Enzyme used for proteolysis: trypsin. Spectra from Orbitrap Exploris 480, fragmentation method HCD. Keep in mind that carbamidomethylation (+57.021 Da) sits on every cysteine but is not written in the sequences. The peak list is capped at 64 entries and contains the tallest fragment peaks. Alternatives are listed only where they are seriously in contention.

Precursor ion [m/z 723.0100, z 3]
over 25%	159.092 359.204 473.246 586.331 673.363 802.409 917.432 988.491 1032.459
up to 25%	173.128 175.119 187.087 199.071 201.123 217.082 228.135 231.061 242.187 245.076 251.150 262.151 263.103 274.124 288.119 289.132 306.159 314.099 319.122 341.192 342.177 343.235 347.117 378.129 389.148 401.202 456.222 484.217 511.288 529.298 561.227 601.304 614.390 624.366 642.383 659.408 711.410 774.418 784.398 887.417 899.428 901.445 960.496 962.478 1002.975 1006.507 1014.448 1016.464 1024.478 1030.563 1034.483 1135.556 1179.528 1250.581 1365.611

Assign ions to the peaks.
imm(W) 159.092; internal-SL-CO 173.128; y1 175.119; internal-ES-H2O 199.071; internal-SL 201.123; internal-ES 217.082; internal-LN 228.135; internal-DD 231.061; b2 242.187; internal-DE 245.076; y2 262.151; internal-FD 263.103; internal-LC 274.124; internal-TAD 288.119; internal-CW-CO 319.122; y3-H2O 341.192; y3-NH3 342.177; b3 343.235; internal-CW 347.117; y3 359.204; internal-FDD 378.129; internal-DLC 389.148; internal-LTAD 401.202; y4-NH3 456.222; y4 473.246; b5-H2O 511.288; b5 529.298; y5 586.331; a6 614.390; b6-H2O 624.366; b6 642.383; y6 673.363; a7 774.418; b7-H2O 784.398; b7 802.409; y8-H2O 899.428; y8 917.432; a8 960.496; b8 988.491; y9-H2O 1014.448; y9 1032.459; b9 1135.556; y10 1179.528; b10 1250.581; b11 1365.611

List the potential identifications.
KLTADLCWFDDESLNPSR
Probability correct: 0.99